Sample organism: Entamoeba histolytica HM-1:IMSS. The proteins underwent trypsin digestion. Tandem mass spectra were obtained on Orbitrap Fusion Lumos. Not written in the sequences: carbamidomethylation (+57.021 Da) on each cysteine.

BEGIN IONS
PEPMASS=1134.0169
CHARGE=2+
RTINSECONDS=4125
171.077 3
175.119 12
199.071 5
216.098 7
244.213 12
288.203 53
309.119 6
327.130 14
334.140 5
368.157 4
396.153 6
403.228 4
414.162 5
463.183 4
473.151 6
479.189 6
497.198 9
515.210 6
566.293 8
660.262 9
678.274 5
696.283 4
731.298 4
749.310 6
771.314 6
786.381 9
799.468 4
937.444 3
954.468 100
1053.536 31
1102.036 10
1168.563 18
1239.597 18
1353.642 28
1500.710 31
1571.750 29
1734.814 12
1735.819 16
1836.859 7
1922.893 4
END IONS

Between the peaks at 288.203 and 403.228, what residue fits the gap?
For a gap of 115.025, the match is aspartate (D), with residue mass 115.027.

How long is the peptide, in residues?
20 residues long.

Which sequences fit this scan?
ESQSTYAFNADVPAGYYDIR
Confidence: 99%

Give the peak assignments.
954.468 → y8
288.203 → y2
1500.710 → y13
1053.536 → y9
1571.750 → y14
1353.642 → y12
1168.563 → y10
1239.597 → y11
1735.819 → y15 13C
327.130 → b3-18
1734.814 → y15
175.119 → y1
786.381 → y6
566.293 → y4
216.098 → internal SQ
749.310 → b7-18
515.210 → b5-18
678.274 → b6-18
414.162 → b4-18
199.071 → b2-18
1922.893 → y17
403.228 → y3
696.283 → b6
937.444 → y8-17

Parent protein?
Uncharacterized protein (EHI_020350, C4M7U7), residues 65 to 84.